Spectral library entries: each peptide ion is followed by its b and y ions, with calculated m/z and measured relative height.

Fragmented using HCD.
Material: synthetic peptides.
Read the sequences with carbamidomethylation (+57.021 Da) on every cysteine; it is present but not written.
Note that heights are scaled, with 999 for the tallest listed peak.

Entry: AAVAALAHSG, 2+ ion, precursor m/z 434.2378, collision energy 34
143.081 [629][b2] 163.071 [30][y2] 242.150 [622][b3] 242.629 [9][y5++] 278.148 [7][y6++] 300.130 [999][y3] 313.187 [137][b4] 313.666 [11][y7++]
363.201 [20][y8++] 371.167 [379][y4] 384.224 [33][b5] 484.251 [250][y5] 497.308 [9][b6] 555.289 [581][y6] 626.326 [754][y7] 725.394 [152][y8]
796.431 [25][y9]

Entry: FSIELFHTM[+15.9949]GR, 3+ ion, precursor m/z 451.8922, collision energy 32
175.119 [93][y1] 232.140 [150][y2] 235.108 [554][b2] 309.145 [886][y5++] 348.192 [21][b3] 379.176 [189][y3] 382.679 [633][y6++] 439.221 [567][y7++]
477.234 [47][b4] 480.223 [866][y4] 503.742 [655][y8++] 560.284 [338][y9++] 590.318 [23][b5] 603.800 [373][y10++] 617.282 [999][y5] 764.351 [662][y6]
877.435 [269][y7] 1006.477 [241][y8]

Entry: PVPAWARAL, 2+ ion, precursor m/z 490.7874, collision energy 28
132.102 [8][y1] 197.128 [247][b2] 203.139 [1][y2] 294.181 [5][b3] 308.682 [6][y5++] 344.200 [2][y6++] 359.240 [9][y3] 365.218 [5][b4]
392.727 [902][y7++] 430.277 [58][y4] 442.261 [18][y8++] 551.298 [3][b5] 616.357 [228][y5] 622.335 [1][b6] 687.394 [146][y6] 784.446 [999][y7]
883.515 [12][y8]

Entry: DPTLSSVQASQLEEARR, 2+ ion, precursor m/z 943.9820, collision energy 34
175.119 [71][y1] 213.087 [13][b2] 314.135 [64][b3] 402.257 [30][y3] 427.219 [15][b4] 514.251 [23][b5] 531.300 [25][y4] 594.310 [9][y10++]
643.844 [7][y11++] 660.342 [7][y5] 687.360 [11][y12++] 700.351 [7][b7] 730.876 [19][y13++] 773.426 [7][y6] 787.418 [23][y14++] 837.942 [31][y15++]
886.469 [999][y16++] 899.447 [7][b9] 901.485 [10][y7] 988.517 [18][y8] 1059.554 [14][y9] 1187.613 [21][y10] 1286.681 [16][y11] 1356.664 [24][b13]
1373.713 [9][y12] 1460.745 [17][y13] 1712.845 [10][b16]